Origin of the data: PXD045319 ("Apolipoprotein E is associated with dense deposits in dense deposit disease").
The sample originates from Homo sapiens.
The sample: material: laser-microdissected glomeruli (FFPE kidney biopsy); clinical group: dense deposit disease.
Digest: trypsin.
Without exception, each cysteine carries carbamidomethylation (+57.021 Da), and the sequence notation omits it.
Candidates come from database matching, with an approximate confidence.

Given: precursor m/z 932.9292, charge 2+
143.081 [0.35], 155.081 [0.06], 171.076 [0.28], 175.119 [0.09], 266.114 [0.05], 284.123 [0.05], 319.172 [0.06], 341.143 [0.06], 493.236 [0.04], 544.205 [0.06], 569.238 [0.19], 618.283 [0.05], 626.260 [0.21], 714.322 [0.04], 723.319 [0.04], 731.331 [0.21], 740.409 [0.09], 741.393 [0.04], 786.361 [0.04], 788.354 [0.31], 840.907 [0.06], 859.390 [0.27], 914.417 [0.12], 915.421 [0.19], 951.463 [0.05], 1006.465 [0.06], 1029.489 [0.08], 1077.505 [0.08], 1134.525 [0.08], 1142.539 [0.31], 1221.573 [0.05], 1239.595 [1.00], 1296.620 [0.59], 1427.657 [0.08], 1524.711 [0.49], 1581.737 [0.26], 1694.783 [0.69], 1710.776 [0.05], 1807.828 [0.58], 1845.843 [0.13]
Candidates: {"GP(ox)P(ox)GPMGPP(ox)GLAGP(ox)P(ox)GESGR": "75%"}
Observed mass: 1863.844 Da
Assignments:
a2	143.081
int. GP	155.081
b2	171.076
y1	175.119
b3-H2O	266.114
b3	284.123
y3	319.172
b4	341.143
b6	569.238
y6	618.283
b7	626.260
b8	723.319
y7	731.331
y8	788.354
y9	859.390
b11	1006.465
y11	1029.489
b12	1077.505
b13	1134.525
y12	1142.539
y13	1239.595
y14	1296.620
y15	1427.657
y16	1524.711
y17	1581.737
y18	1694.783
y19	1807.828